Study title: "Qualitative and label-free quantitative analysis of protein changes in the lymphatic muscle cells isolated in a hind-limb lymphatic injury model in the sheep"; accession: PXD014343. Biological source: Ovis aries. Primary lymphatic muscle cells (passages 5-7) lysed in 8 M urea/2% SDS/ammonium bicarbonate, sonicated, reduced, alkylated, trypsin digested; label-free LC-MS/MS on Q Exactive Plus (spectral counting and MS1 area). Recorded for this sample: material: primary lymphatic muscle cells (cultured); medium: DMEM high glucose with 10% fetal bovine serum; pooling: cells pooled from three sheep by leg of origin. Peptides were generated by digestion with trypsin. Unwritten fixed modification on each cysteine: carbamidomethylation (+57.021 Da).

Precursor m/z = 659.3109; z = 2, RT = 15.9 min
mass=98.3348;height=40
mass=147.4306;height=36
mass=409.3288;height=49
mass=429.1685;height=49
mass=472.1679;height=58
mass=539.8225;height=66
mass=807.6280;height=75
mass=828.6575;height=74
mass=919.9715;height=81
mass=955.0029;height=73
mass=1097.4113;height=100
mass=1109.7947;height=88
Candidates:
1) GQNEDRDSGIAR	uncertain
Observed mass: 1316.607 Da
Interpreted peaks:
mz,ion
429.1685,b4